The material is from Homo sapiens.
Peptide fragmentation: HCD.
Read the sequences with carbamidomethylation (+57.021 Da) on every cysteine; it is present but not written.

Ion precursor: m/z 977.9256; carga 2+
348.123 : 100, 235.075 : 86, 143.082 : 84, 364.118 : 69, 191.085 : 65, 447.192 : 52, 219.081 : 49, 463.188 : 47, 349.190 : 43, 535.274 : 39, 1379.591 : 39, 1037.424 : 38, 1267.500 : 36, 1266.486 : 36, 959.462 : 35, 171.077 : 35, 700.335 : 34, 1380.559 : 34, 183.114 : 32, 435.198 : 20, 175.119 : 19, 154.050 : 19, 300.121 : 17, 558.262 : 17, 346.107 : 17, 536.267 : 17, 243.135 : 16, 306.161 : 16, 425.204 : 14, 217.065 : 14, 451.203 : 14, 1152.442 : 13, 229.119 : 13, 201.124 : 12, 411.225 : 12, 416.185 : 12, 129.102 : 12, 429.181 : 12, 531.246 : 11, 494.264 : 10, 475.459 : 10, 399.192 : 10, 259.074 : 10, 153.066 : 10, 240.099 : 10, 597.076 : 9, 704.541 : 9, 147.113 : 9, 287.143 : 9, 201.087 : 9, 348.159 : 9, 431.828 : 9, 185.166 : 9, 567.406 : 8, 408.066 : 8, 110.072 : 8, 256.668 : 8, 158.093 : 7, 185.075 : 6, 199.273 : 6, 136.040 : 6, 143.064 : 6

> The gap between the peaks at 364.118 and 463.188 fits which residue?
They sit 99.070 apart, and that matches valine (V) (residue mass 99.068).

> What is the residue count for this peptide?
Length: 16 residues.

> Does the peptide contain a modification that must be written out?
Yes, record oxidation on M2.

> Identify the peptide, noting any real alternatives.
SM(+15.99)EVILNDSEEQEEMR
Match probability: 99%

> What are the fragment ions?
158.093 y1-NH3, 171.077 b2-CH4SO, 175.119 y1, 217.065 b2-H2O, 235.075 b2, 300.121 b3-CH4SO, 306.161 y2, 346.107 b3-H2O, 364.118 b3, 435.198 y3, 463.188 b4, 558.262 b5-H2O, 1037.424 y8, 1152.442 y9, 1266.486 y10, 1267.500 y10 isotope, 1379.591 y11